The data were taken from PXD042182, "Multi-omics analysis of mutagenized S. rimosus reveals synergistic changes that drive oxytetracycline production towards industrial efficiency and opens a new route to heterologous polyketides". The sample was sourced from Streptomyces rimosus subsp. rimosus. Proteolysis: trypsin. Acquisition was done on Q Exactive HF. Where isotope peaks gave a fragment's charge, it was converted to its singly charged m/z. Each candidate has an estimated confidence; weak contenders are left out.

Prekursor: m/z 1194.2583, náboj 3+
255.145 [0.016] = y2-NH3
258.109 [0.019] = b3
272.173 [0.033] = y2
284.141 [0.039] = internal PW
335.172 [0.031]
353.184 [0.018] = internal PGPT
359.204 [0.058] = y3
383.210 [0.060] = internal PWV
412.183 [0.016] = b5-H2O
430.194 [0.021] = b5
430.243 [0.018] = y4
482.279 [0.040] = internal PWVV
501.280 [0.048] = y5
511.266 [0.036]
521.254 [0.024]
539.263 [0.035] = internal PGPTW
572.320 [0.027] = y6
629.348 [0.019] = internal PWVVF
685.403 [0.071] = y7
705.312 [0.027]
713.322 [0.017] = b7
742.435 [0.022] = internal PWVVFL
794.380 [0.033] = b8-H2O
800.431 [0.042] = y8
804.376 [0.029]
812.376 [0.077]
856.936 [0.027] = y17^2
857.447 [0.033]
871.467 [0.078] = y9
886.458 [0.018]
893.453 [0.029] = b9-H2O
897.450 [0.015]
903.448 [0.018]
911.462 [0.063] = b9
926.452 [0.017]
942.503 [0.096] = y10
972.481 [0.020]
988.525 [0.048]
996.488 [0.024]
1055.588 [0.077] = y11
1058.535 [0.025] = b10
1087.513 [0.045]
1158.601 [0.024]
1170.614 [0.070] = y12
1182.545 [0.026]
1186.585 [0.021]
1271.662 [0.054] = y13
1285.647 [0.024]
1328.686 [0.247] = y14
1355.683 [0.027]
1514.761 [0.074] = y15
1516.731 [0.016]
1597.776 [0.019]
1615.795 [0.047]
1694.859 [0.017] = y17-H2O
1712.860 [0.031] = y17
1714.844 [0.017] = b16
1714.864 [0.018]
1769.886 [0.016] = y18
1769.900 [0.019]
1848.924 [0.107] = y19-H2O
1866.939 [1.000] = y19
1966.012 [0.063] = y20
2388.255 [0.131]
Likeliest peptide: AADATPWVVFLDDDVVPGPTWGTDLAADLAAASPR - 0.99
Mods: none | Formula: C162H242N40O52 | Calculated monoisotopic mass: 3579.7522 Da | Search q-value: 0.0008 | Taxon: Streptomyces rimosus